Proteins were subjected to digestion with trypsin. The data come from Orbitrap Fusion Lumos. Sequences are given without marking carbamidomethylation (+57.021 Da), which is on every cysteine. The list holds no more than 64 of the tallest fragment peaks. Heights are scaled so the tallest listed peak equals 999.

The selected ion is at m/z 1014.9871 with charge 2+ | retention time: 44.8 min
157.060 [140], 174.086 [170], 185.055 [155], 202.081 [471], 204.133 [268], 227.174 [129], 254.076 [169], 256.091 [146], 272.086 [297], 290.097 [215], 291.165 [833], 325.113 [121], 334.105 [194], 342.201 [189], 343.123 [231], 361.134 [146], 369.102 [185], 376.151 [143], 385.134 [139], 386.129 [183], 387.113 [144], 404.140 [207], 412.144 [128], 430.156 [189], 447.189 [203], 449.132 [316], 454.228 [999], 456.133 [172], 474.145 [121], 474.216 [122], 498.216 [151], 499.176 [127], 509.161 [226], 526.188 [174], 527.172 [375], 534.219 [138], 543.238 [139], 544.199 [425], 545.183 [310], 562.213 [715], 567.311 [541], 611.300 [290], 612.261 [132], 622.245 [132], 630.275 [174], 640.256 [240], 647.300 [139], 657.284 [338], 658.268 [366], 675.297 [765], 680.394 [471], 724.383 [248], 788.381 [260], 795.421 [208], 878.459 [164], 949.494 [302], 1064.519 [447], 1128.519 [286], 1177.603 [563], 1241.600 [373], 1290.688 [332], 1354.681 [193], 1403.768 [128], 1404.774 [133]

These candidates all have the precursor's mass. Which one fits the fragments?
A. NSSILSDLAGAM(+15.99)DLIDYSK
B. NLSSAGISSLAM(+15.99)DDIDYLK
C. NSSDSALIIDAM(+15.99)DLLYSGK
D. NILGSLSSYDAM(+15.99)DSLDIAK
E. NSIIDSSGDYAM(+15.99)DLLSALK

Option C: NSSDSALIIDAM(+15.99)DLLYSGK. For the b and y ions, the match counts are 2 for A, 0 for B, 14 for C, 0 for D and 1 for E.

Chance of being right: 99%
Marked peaks: [(204.133, "y2"), (291.165, "y3"), (454.228, "y4"), (567.311, "y5"), (680.394, "y6"), (795.421, "y7"), (1128.519, "y10"), (1241.600, "y11"), (1354.681, "y12"), (202.081, "b2"), (404.140, "b4"), (562.213, "b6"), (675.297, "b7"), (788.381, "b8"), (878.459, "y8-64"), (949.494, "y9-64"), (1064.519, "y10-64"), (1177.603, "y11-64"), (1290.688, "y12-64"), (1403.768, "y13-64"), (185.055, "b2-17"), (272.086, "b3-17"), (386.129, "b4-18"), (387.113, "b4-17"), (474.145, "b5-17"), (544.199, "b6-18"), (545.183, "b6-17"), (657.284, "b7-18"), (658.268, "b7-17"), (174.086, "a2"), (647.300, "a7"), (227.174, "int(LI)"), (290.097, "int(SSD)"), (334.105, "int(DAM(+15.99))"), (342.201, "int(IID)"), (361.134, "int(SDSA)"), (376.151, "int(M(+15.99)DL)"), (447.189, "int(IDAM(+15.99))"), (449.132, "int(DAM(+15.99)D)"), (1404.774, "y13-64 isotope")]